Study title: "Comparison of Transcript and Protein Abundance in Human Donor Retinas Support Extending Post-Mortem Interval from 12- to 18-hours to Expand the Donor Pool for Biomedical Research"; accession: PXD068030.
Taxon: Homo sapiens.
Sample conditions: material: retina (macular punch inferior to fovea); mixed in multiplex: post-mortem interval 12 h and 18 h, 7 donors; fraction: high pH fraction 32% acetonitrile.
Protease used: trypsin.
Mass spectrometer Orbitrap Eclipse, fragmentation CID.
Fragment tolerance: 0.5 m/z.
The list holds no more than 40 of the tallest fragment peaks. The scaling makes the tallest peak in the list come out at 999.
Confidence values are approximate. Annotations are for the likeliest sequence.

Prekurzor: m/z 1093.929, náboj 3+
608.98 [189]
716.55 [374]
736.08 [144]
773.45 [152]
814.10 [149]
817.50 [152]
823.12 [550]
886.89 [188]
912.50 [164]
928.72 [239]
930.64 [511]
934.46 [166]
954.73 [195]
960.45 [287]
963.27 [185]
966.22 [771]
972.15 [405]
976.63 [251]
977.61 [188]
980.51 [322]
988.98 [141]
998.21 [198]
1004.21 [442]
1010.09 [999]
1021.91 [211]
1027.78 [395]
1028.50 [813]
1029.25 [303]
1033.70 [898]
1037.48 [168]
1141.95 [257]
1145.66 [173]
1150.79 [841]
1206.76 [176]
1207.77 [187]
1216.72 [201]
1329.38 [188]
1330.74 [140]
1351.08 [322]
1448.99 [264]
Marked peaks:
| m/z | ion |
|---|---|
| 980.51 | y9 |
| 1206.76 | y11 |
| 817.50 | b5 |
| 1145.66 | b8 |
| 1216.72 | b9 |
| 608.98 | b9(2+) |
| 1330.74 | b10 |
| 823.12 | b14(2+) |
| 886.89 | b15(2+) |
| 1037.48 | b18(2+) |
| 1150.79 | b20(2+) |
| 1207.77 | b21(2+) |
| 1329.38 | b23(2+) |
| 912.50 | b6-H2O |
| 814.10 | b14-H2O(2+) |
| 972.15 | b17-H2O(2+) |
| 1028.50 | b18-H2O(2+) |
| 1141.95 | b20-H2O(2+) |
| 1448.99 | b26-H2O(2+) |
| 930.64 | b6 or b16(2+) |
Candidates, best first:
#1 [+304.2071]-ALTQVLSQANTGGVQSTLLLNNEGSLLAY (90%)
Share of listed intensity explained: 47%
Bonds covered: 10 of 28
Source protein: Ragulator complex protein LAMTOR2 (LAMTOR2, Q9Y2Q5)
Measured neutral mass: 3278.765 Da